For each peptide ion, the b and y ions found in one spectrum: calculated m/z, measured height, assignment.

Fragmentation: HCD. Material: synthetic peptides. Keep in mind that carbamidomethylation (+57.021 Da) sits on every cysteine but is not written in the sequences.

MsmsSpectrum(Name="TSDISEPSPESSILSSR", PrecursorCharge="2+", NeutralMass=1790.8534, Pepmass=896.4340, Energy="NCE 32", mz=[175.119, 189.087, 262.151, 304.114, 349.183, 417.198, 462.267, 488.259, 504.230, 575.351, 580.301, 633.273, 662.383, 749.415, 878.458, 975.511, 1062.543, 1159.595, 1288.638, 1375.670], RelativeIntensity=[20, 30, 20, 290, 50, 40, 40, 60, 20, 10, 20, 30, 20, 60, 20, 150, 60, 1000, 80, 210], label=["y(1)", "b(2)", "y(2)", "b(3)", "y(3)", "b(4)", "y(4)", "y(9)²⁺", "b(5)", "y(5)", "y(11)²⁺", "b(6)", "y(6)", "y(7)", "y(8)", "y(9)", "y(10)", "y(11)", "y(12)", "y(13)"])

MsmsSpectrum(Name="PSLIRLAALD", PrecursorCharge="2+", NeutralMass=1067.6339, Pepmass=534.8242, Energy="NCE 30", mz=[134.045, 185.092, 247.129, 284.184, 298.176, 318.166, 340.726, 376.245, 411.260, 411.763, 468.305, 502.287, 567.361, 658.388, 680.445, 751.482, 771.472, 822.520, 884.556, 935.604, 971.588], RelativeIntensity=[197, 344, 344, 49, 115, 33, 82, 312, 16, 869, 229, 16, 82, 148, 66, 229, 246, 1000, 410, 131, 623], label=["y(1)", "b(2)", "y(2)", "b(5)²⁺", "b(3)", "y(3)", "b(6)²⁺", "b(7)²⁺", "b(4)", "b(8)²⁺", "b(9)²⁺", "y(5)", "b(5)", "y(6)", "b(6)", "b(7)", "y(7)", "b(8)", "y(8)", "b(9)", "y(9)"])

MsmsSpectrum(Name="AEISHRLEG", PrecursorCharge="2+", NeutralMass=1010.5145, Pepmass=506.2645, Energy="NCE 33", mz=[201.087, 306.167, 314.171, 318.166, 347.685, 349.683, 401.203, 404.227, 406.225, 468.749, 470.746, 474.267, 611.326, 694.363, 698.358, 811.442, 940.485], RelativeIntensity=[570, 100, 60, 10, 40, 190, 20, 20, 260, 80, 90, 140, 330, 60, 1000, 590, 60], label=["b(2)", "y(5)²⁺", "b(3)", "y(3)", "b(6)²⁺", "y(6)²⁺", "b(4)", "b(7)²⁺", "y(7)²⁺", "b(8)²⁺", "y(8)²⁺", "y(4)", "y(5)", "b(6)", "y(6)", "y(7)", "y(8)"])

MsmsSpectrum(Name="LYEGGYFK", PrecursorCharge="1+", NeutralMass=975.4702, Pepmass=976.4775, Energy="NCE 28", mz=[147.113, 277.155, 294.181, 406.197, 457.245, 514.266, 520.240, 571.287, 683.304, 700.330, 830.372, 863.393], RelativeIntensity=[100, 140, 460, 70, 330, 260, 330, 1000, 310, 730, 150, 320], label=["y(1)", "b(2)", "y(2)", "b(3)", "y(3)", "y(4)", "b(5)", "y(5)", "b(6)", "y(6)", "b(7)", "y(7)"])

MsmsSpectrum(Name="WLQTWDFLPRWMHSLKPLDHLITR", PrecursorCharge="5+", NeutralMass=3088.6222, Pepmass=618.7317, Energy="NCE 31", mz=[175.119, 276.167, 300.171, 320.200, 322.191, 377.714, 389.251, 428.229, 431.594, 434.256, 477.281, 482.782, 502.335, 529.277, 546.830, 603.372, 639.394, 646.888, 667.372, 672.348, 705.067, 715.417, 754.089, 754.421, 779.410, 792.432, 854.458, 867.505, 888.141, 964.557, 1000.554, 1057.096, 1092.652, 1188.144], RelativeIntensity=[260, 120, 390, 280, 30, 50, 560, 60, 30, 30, 50, 780, 400, 60, 210, 40, 540, 200, 590, 40, 170, 90, 290, 740, 60, 430, 260, 100, 220, 1000, 90, 30, 130, 50], label=["y(1)", "y(2)", "b(2)", "y(5)²⁺", "y(8)³⁺", "y(6)²⁺", "y(3)", "b(3)", "y(11)³⁺", "y(7)²⁺", "y(12)³⁺", "y(8)²⁺", "y(4)", "b(4)", "y(9)²⁺", "y(10)²⁺", "y(5)", "y(11)²⁺", "y(16)³⁺", "b(10)²⁺", "y(17)³⁺", "y(12)²⁺", "y(18)³⁺", "y(6)", "b(18)³⁺", "y(19)³⁺", "y(20)³⁺", "y(7)", "y(21)³⁺", "y(8)", "y(16)²⁺", "y(17)²⁺", "y(9)", "y(19)²⁺"])

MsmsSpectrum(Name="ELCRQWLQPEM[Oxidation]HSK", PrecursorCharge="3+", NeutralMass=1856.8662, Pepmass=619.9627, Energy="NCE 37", mz=[147.113, 234.145, 371.204, 372.671, 437.205, 493.747, 518.239, 559.266, 647.282, 687.324, 744.334, 856.388, 873.404, 985.477, 986.488, 1114.546], RelativeIntensity=[365, 115, 292, 208, 94, 73, 240, 260, 94, 333, 1000, 302, 646, 83, 365, 62], label=["y(1)", "y(2)", "y(3)", "y(6)²⁺", "b(6)²⁺", "b(7)²⁺", "y(4)", "b(4)", "y(5)", "b(5)", "y(6)", "b(13)²⁺", "b(6)", "y(8)", "b(7)", "b(8)"])

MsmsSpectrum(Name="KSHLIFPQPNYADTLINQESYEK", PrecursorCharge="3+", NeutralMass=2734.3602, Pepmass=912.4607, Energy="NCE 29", mz=[147.113, 276.155, 353.193, 412.245, 439.219, 466.277, 476.274, 524.801, 526.251, 579.361, 581.822, 655.293, 663.354, 698.872, 726.430, 756.386, 783.352, 806.910, 863.452, 892.921, 897.395, 919.994, 951.541, 977.015, 1005.476, 1010.479, 1079.010, 1123.563, 1162.637, 1224.611, 1339.638, 1396.737, 1410.675, 1573.738, 1784.834], RelativeIntensity=[110, 80, 70, 60, 110, 180, 210, 50, 330, 590, 260, 210, 270, 140, 640, 150, 160, 260, 190, 330, 1000, 60, 980, 50, 100, 950, 180, 390, 120, 390, 510, 40, 410, 150, 170], label=["y(1)", "y(2)", "b(3)", "b(7)²⁺", "y(3)", "b(4)", "b(8)²⁺", "b(9)²⁺", "y(4)", "b(5)", "b(10)²⁺", "y(5)", "b(11)²⁺", "b(12)²⁺", "b(6)", "b(13)²⁺", "y(6)", "b(14)²⁺", "b(15)²⁺", "y(15)²⁺", "y(7)", "b(16)²⁺", "b(8)", "b(17)²⁺", "y(17)²⁺", "y(8)", "y(18)²⁺", "y(9)", "b(10)", "y(10)", "y(11)", "b(12)", "y(12)", "y(13)", "y(15)"])

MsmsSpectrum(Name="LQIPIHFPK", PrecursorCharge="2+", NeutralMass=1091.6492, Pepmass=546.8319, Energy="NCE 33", mz=[147.113, 242.150, 244.166, 355.234, 369.719, 391.234, 426.261, 528.293, 641.377, 702.430, 738.430, 849.498, 851.514, 979.572], RelativeIntensity=[40, 1000, 90, 60, 100, 90, 20, 110, 30, 10, 720, 10, 260, 10], label=["y(1)", "b(2)", "y(2)", "b(3)", "y(6)²⁺", "y(3)", "y(7)²⁺", "y(4)", "y(5)", "b(6)", "y(6)", "b(7)", "y(7)", "y(8)"])

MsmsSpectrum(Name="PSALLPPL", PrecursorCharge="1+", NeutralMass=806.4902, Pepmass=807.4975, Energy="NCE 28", mz=[229.155, 256.129, 326.207, 369.213, 439.292, 482.297, 579.350], RelativeIntensity=[60, 40, 1000, 190, 30, 170, 70], label=["y(2)", "b(3)", "y(3)", "b(4)", "y(4)", "b(5)", "b(6)"])